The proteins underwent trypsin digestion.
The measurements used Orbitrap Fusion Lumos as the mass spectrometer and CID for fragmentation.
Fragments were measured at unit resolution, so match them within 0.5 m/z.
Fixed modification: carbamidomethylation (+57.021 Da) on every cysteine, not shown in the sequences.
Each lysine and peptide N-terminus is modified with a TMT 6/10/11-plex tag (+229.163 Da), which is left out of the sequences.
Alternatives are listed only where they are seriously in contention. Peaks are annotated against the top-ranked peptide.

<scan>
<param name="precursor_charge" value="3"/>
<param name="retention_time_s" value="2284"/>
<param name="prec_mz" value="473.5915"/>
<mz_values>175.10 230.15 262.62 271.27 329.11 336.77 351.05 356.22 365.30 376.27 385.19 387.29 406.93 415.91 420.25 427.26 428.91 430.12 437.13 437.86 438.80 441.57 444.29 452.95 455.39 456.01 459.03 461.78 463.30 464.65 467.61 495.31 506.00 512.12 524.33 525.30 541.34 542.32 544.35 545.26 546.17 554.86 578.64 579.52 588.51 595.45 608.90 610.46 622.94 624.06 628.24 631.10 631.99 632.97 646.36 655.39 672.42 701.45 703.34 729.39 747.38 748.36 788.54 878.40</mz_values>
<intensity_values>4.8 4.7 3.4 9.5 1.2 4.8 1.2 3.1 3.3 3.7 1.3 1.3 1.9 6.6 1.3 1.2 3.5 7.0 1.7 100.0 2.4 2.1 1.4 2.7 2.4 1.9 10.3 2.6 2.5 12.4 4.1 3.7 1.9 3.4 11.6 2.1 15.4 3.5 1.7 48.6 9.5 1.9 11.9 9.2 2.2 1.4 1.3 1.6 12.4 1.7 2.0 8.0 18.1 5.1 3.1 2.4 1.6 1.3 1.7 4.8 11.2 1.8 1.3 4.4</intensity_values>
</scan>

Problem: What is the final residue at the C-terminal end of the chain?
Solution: R, arginine.

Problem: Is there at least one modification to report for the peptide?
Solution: No, none to report.

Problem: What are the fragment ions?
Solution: 175.10 = y1; 271.27 = y4 2+; 336.77 = y5 2+; 365.30 = b5-H2O 2+; 437.86 = y7 2+; 495.31 = y8 2+; 524.33 = y4-NH3; 525.30 = y4-NH3 isotope; 541.34 = y4; 542.32 = y4 isotope; 545.26 = b3; 546.17 = b3 isotope; 622.94 = b9 2+; 646.36 = b4; 655.39 = y5-NH3; 672.42 = y5; 729.39 = b5-H2O; 747.38 = b5; 748.36 = b5 isotope; 878.40 = b6

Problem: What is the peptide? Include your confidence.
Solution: AEDTTMPIRR, very high

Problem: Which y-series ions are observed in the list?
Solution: y1, y4, y5, y7 and y8.

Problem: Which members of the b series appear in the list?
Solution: b3, b4, b5, b6 and b9.